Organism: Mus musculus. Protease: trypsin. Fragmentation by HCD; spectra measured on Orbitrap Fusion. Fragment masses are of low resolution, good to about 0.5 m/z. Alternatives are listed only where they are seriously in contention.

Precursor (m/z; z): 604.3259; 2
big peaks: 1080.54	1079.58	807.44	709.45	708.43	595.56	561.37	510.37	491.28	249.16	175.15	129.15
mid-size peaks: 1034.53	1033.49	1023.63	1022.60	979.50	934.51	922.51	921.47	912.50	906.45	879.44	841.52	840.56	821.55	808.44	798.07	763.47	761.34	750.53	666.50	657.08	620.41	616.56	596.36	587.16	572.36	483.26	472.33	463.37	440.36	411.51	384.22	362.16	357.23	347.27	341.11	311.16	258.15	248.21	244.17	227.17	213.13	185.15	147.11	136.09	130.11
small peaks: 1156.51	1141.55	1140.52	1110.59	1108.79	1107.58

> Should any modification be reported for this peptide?
No.

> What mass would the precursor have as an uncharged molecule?
1206.637 Da, calculated as (m/z − 1.00728) × 2.

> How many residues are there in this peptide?
Peptide length = 11 residues.

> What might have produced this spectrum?
KGTNVFGSLER
Confidence: 0.99

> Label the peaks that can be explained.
[(175.15, "y1"), (384.22, "b4-NH3"), (472.33, "a5"), (483.26, "b5-NH3"), (561.37, "y5"), (595.56, "parent-H2O²⁺"), (708.43, "y6"), (709.45, "y6 M+1"), (763.47, "a8"), (807.44, "y7"), (808.44, "y7 M+1"), (921.47, "y8"), (922.51, "y8 M+1"), (1022.60, "y9"), (1023.63, "y9 M+1"), (1033.49, "b10"), (1079.58, "y10"), (1080.54, "y10 M+1")]

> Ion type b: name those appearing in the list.
b10.

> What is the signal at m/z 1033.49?
m/z 1033.49, ion b10, the first 10 residues (KGTNVFGSLE), charge 1+.

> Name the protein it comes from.
Maternal embryonic leucine zipper kinase (Melk, Q61846), residues 514 to 524.

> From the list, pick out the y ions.
y1, y5, y6, y7, y8, y9 and y10.